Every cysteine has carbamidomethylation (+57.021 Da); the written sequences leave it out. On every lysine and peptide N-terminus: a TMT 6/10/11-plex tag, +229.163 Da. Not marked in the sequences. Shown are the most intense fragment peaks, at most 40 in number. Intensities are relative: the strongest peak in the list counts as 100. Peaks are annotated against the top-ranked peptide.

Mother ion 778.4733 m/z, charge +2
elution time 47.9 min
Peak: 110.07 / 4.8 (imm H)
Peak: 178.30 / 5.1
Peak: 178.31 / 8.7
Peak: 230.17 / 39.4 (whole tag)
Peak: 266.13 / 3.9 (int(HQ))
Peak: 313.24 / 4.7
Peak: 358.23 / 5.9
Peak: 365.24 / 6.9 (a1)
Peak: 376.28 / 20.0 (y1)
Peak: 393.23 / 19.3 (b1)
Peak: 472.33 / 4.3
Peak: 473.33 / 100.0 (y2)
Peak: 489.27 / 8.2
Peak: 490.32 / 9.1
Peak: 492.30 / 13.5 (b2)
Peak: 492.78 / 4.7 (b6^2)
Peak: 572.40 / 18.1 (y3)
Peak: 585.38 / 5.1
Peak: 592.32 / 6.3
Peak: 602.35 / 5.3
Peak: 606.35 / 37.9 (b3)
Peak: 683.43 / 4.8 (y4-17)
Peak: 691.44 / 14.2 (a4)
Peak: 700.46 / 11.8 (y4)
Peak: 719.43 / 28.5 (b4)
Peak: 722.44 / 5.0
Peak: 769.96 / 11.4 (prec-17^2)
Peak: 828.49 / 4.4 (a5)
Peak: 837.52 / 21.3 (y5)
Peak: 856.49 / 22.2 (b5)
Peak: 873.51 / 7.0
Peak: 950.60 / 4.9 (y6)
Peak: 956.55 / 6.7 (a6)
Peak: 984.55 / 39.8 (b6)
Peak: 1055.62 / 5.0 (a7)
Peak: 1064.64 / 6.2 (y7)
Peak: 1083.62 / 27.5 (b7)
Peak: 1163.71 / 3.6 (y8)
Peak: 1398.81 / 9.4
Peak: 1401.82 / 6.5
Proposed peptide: YVNIHQVPK (0.99)
Mods: only the fixed ones
Molecular formula: C67[13C]8H120N16[15N]2O17
Bonds covered: 8 of 8
From protein: Large ribosomal subunit protein uL5c (RPL5, O04603)
Protein positions: 77-85
Taxon: Arabidopsis thaliana
Order not fixed by the main ion series: none

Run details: Derived from Arabidopsis thaliana. The study asks how the phytochromobilin synthase gene HY2 takes part in the salt stress response of Arabidopsis. Seedlings of wild type (Col-4) and the hy2 mutant were treated with 200 mM NaCl or water (mock) for 5 h. Proteins were compared by TMT6-labelled quantitative proteomics with peptide pre-fractionation. Seedlings lysed in urea/SDS buffer, FASP digestion, TMT6 labelling, offline pre-fractionation on Ultimate 3000, nano-LC-MS/MS on Orbitrap Fusion Lumos with EASY-nLC; Proteome Discoverer 2.1 and Scaffold Q+. The sample: strain: Col-4; material: seedlings; genotype: wild type; medium: half-strength Murashige and Skoog, 1% sucrose, agar; fraction: 5. Digestion was done with trypsin. MS2 spectra: HCD, acquired on Orbitrap Fusion Lumos.